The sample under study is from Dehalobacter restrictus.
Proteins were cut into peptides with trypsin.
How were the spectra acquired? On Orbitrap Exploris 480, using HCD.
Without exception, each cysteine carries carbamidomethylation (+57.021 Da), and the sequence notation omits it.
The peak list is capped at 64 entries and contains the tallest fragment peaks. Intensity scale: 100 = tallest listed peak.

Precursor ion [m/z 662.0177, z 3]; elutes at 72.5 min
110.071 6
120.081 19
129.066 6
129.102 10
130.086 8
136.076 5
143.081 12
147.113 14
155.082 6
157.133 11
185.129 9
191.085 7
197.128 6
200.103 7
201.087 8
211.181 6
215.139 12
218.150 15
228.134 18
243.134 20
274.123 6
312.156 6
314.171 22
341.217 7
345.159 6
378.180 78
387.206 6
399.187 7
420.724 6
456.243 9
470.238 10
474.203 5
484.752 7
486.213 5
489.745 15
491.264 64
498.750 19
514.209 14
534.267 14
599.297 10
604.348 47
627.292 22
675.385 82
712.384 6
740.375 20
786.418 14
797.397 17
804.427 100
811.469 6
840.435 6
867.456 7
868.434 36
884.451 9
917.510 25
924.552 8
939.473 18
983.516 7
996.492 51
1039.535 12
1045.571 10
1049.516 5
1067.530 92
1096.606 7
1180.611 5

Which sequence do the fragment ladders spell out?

With a charge of 3+, the precursor at m/z 662.0177 amounts to 1983.031 Da as a neutral molecule.

The y series goes from the C-terminus, and its starting value is water plus a proton (19.018):
y1 147.113: +128.095 = K
y2 218.150: +71.037 = A
y3 378.180: +160.030 = C(+57.02)
y4 491.264: +113.084 = L/I
y5 604.348: +113.084 = L/I
y6 675.385: +71.037 = A
y7 804.427: +129.042 = E
y8 917.510: +113.083 = L/I
y? 1045.571: +128.061 = a gap that may be Q, or A + G (this step gives no order)
Gap from the last y ion to MH+: 938.47 = a gap, not read here

Beginning at a proton (1.007), read the b ions from the N-terminus:
b? 514.209: +513.202 = a gap, not read here
b? 627.292: +113.083 = L/I
b? 740.375: +113.083 = L/I
b? 797.397: +57.022 = G
b? 868.434: +71.037 = A
b? 939.473: +71.039 = A
b? 996.492: +57.019 = G
b? 1067.530: +71.038 = A
b? 1180.611: +113.081 = L/I

The steps fix [513.202 Da]LLGAAGALEALLCAK, where a mass stands for residues that they leave open. Leu and Ile weigh the same, so both are written L.

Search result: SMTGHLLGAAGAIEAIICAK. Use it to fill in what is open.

SMTGH weighs 513.201, for the gap of 513.202.
Its calculated mass is 1983.028 Da, and the precursor gives 1983.031.

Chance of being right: 0.99
What each peak is: 110.071 [immonium H] | 129.066 [internal GA] | 129.102 [y1-H2O] | 130.086 [y1-NH3] | 143.081 [internal AA] | 147.113 [y1] | 157.133 [internal AI-CO] | 185.129 [internal AI] | 191.085 [a2] | 200.103 [internal GAA] | 201.087 [internal EA] | 215.139 [internal IE-CO] | 218.150 [y2] | 243.134 [internal IE] | 274.123 [internal IC] | 314.171 [internal AIE] | 345.159 [internal ICA] | 378.180 [y3] | 387.206 [internal IIC] | 470.238 [b10++] | 486.213 [a5] | 489.745 [b11-H2O++] | 491.264 [y4] | 498.750 [b11++] | 514.209 [b5] | 534.267 [b12++] | 599.297 [a6] | 604.348 [y5] | 627.292 [b6] | 675.385 [y6] | 712.384 [a7] | 740.375 [b7] | 786.418 [y7-H2O] | 797.397 [b8] | 804.427 [y7] | 840.435 [a9] | 868.434 [b9] | 917.510 [y8] | 939.473 [b10] | 996.492 [b11] | 1039.535 [a12] | 1045.571 [y10] | 1049.516 [b12-H2O] | 1067.530 [b12] | 1180.611 [b13]